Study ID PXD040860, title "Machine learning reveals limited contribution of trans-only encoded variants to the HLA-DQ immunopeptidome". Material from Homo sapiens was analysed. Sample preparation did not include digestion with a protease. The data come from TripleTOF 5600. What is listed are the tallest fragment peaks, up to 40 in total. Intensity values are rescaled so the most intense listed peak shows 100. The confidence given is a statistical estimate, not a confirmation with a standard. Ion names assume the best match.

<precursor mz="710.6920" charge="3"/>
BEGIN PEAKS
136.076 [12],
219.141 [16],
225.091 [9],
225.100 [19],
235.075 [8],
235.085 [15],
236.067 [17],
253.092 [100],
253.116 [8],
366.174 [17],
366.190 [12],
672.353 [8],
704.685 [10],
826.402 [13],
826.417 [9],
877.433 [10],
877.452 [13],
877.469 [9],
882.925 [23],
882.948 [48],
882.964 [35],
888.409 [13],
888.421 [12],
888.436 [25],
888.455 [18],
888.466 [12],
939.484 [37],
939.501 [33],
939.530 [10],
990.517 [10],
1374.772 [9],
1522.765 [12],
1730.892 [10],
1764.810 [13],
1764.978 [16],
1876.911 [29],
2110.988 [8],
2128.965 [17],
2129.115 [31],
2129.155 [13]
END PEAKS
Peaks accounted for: 136.076 (Y immonium), 225.100 (a_2), 235.085 (b_2-H2O), 253.092 (b_2), 366.174 (b_3), 672.353 (y_16+++), 704.685 (p-H2O+++), 826.402 (y_13++), 882.948 (y_14++), 888.436 (y_7), 939.484 (y_15++), 1522.765 (y_12)
Assignment: DHILESLYRDIRDIQDE [90%]
Modified residues: none | Formula: C91H144N26O33 | Calculated monoisotopic mass: 2129.0389 Da | Error: +7.2 ppm | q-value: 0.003 | Source protein: Syntaxin-11 (STX11, O75558) | Stretches of unproven order: S6-D10, I11-E17